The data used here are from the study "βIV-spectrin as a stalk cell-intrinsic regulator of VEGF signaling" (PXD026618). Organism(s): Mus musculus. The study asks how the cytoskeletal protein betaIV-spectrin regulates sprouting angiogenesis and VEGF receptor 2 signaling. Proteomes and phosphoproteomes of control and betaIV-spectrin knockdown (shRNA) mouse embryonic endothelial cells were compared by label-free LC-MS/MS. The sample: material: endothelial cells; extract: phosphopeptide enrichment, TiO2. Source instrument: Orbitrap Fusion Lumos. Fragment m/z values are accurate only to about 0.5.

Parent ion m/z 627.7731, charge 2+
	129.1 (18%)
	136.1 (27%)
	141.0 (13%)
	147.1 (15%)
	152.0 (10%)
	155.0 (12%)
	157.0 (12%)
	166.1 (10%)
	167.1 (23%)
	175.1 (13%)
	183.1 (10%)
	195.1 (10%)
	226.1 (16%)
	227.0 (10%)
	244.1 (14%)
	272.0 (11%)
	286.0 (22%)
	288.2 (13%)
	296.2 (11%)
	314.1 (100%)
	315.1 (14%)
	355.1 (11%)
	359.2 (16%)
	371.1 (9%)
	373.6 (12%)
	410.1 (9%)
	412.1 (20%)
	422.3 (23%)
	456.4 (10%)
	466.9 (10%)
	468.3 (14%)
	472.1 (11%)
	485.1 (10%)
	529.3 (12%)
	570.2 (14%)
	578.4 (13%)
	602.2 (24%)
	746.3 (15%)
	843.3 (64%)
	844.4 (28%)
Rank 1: S(+79.97)PFPGSPEQTK
Certainty: 0.99
Taxon: Mus musculus
Observed mass: 1253.532 Da
Order taken from the database: S1-F3, G5-S6, P7-T10
Annotation: 129.1 -> y1-H2O, 147.1 -> y1, 167.1 -> b2-H3PO4, 314.1 -> b3-H3PO4, 373.6 -> y7(2+), 412.1 -> b3, 422.3 -> y8(2+), 602.2 -> y5, 746.3 -> y7, 843.3 -> y8, 844.4 -> y8 M+1